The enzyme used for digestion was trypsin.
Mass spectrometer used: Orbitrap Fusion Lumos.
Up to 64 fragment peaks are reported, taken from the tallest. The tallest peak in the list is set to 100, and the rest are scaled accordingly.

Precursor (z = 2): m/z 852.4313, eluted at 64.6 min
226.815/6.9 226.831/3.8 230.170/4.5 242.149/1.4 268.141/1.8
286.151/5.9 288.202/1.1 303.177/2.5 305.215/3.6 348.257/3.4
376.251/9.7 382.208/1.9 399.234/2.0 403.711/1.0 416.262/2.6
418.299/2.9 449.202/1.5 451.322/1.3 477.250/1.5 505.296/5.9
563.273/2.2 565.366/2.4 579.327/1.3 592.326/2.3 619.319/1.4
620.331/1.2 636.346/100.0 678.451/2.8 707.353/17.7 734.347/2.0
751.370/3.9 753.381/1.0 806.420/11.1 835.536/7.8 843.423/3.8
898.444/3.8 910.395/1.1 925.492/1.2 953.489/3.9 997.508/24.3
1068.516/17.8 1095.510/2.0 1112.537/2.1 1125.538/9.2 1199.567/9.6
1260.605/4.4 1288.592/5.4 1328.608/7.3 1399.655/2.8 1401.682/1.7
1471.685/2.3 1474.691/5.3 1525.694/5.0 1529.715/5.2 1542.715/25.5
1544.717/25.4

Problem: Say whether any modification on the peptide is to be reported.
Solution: Yes, the peptide is modified: a TMTpro tag on the N-terminus and deamidation on N7.

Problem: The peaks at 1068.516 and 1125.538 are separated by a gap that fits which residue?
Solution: Delta = 57.022; match: glycine (G) (residue mass 57.021).

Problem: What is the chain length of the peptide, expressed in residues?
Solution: Length: 12 residues.

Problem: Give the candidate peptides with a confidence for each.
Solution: (tmtpro)-AESDVFN(deam)GYIQR
Certainty: near certain

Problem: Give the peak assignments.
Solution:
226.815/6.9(?) 226.831/3.8(?) 230.170/4.5(?) 242.149/1.4(internal IQ) 268.141/1.8(?)
286.151/5.9(y2-NH3+) 288.202/1.1(?) 303.177/2.5(y2+) 305.215/3.6(tag ion) 348.257/3.4(a1+)
376.251/9.7(b1+) 382.208/1.9(?) 399.234/2.0(y3-NH3+) 403.711/1.0(?) 416.262/2.6(y3+)
418.299/2.9(?) 449.202/1.5(internal SDVF) 451.322/1.3(?) 477.250/1.5(?) 505.296/5.9(b2+)
563.273/2.2(?) 565.366/2.4(?) 579.327/1.3(y4+) 592.326/2.3(b3+) 619.319/1.4(y5-NH3+)
620.331/1.2(?) 636.346/100.0(y5+) 678.451/2.8(?) 707.353/17.7(b4+) 734.347/2.0(y6-NH3+)
751.370/3.9(y6+) 753.381/1.0(?) 806.420/11.1(b5+) 835.536/7.8(?) 843.423/3.8(p-H2O++)
898.444/3.8(y7+) 910.395/1.1(?) 925.492/1.2(a6+) 953.489/3.9(b6+) 997.508/24.3(y8+)
1068.516/17.8(b7+) 1095.510/2.0(y9-NH3+) 1112.537/2.1(y9+) 1125.538/9.2(b8+) 1199.567/9.6(y10+)
1260.605/4.4(a9+) 1288.592/5.4(b9+) 1328.608/7.3(y11+) 1399.655/2.8(?) 1401.682/1.7(b10+)
1471.685/2.3(?) 1474.691/5.3(?) 1525.694/5.0(?) 1529.715/5.2(?) 1542.715/25.5(?)
1544.717/25.4(?)

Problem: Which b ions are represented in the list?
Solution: b1, b2, b3, b4, b5, b6, b7, b8, b9 and b10.

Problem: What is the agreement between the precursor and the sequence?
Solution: The m/z calculates to 852.4316, so the error is -0.4 ppm.

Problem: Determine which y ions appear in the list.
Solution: y2, y3, y4, y5, y6, y7, y8, y9, y10 and y11.

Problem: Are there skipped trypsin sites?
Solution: Missed cleavages: none.